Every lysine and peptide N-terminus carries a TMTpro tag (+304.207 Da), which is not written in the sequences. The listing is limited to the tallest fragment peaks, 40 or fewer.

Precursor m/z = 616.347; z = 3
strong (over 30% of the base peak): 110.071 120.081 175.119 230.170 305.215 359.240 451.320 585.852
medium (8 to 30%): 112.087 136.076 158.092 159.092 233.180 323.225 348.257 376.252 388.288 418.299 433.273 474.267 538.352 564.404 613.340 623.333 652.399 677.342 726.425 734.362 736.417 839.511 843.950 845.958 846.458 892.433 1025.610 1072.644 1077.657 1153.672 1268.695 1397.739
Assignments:
| m/z | ion |
|---|---|
| 175.12 | y1 +R |
| 359.24 | y3 +IA |
| 474.27 | y4 +D |
| 585.85 | y11++ |
| 433.27 | b1 +Q |
| 677.34 | b3 +EN[Deamidated] |
| 734.36 | b4 +G |
| 892.43 | b6 +AS |
| 158.09 | y1-NH3 |
| 613.34 | y5-NH3 |
| 726.43 | y6-NH3 |
| 839.51 | y7-NH3 |
| 1025.61 | y9-NH3 |
| 1153.67 | y11-NH3 |
| 1268.70 | y12-NH3 |
| 1397.74 | y13-NH3 |
| 112.09 | imm R-NH3 |
| 305.22 | tag ion |
Putative peptide: QEN[Deamidated]GASVILRDIAR
Conf.: 0.99
Mods: deamidation on N3; Molecular formula: C72[13C]7H136N22[15N]2O26; Monoisotopic mass: 1846.0233 Da; Bond coverage: 7 of 13; Source protein: Elongation factor 1-delta (EEF1D, P29692); Location: 39-52; Species: Homo sapiens; Order taken from the database: E2-N3, A5-S6, V7-R10, I12-A13

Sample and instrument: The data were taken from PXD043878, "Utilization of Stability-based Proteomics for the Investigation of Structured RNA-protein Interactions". Source species: Homo sapiens. Experimental condition: strain: LNCaP; material: nuclear lysate. Digested with trypsin. Precursors were fragmented using HCD; instrument: Orbitrap Exploris 480.